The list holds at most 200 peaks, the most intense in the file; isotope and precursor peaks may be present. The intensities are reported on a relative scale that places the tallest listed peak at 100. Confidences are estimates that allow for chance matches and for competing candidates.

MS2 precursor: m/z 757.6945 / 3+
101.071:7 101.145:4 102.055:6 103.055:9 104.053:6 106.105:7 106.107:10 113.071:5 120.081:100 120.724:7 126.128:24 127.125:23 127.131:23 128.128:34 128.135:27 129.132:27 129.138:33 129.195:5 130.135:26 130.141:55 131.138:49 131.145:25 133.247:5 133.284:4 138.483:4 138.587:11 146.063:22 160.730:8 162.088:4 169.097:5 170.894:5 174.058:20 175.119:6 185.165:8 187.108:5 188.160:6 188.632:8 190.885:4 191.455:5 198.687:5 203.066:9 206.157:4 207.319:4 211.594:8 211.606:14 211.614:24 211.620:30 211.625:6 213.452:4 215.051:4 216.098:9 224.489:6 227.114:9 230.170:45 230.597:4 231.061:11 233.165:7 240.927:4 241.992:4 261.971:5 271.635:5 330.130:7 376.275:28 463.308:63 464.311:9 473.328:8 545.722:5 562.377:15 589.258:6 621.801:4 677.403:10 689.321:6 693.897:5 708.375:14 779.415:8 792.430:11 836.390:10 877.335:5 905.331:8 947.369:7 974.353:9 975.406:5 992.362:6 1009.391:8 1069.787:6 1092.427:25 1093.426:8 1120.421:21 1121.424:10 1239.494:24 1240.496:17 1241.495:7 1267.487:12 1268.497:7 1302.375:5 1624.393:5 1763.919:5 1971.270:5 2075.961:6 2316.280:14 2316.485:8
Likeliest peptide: [Acetyl]-MDDSREESQFIVDDVSK[TMT6plex]
Probability correct: 99%
Modifications: acetylation on the N-terminus and a TMT 6/10/11-plex tag on K17 | Elemental formula: C92[13C]4H152N23[15N]O37S | Precursor error: +1.8 ppm | Backbone bonds with an ion: 10 of 16 | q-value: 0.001 | Protein match: Dynein light chain Tctex-type (Dlc90F, Q94524) | Position in protein: 1-17 | Observed mass: 2270.062 Da | Order not fixed by the main ion series: D2-E7, I11-V12
Ions assigned: imm Q (101.07), imm E (102.06), imm M (104.05), imm F (120.08), reporter ion (126.13), reporter ion (127.13), reporter ion (127.13), reporter ion (128.13), reporter ion (128.14), reporter ion (129.13), reporter ion (129.14), reporter ion (130.14), reporter ion (130.14), reporter ion (131.14), reporter ion (131.15), a1 (146.06), b1 (174.06), whole tag (230.17), internal VDD (330.13), y1 (376.28), y2 (463.31), y2 13C (464.31), y3 (562.38), y4 (677.40), y5 (792.43), a7 (877.34), b7 (905.33), b8-H2O (974.35), b8 (992.36), a9 (1092.43), a9 13C (1093.43), b9 (1120.42), b9 13C (1121.42), a10 (1239.49), a10 13C (1240.50), a10 13C2 (1241.50), b10 (1267.49), b10 13C (1268.50)

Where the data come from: The material is from Drosophila melanogaster. Conditions of this sample: material: whole embryos; time: 3-5 h after egg laying (post-MZT); extract: iPOND streptavidin pull-down of EdU-labelled nascent chromatin; multiplexed conditions: EdU pulse and thymidine chase replicates. The proteins had been digested by trypsin. Precursor fragmentation: HCD.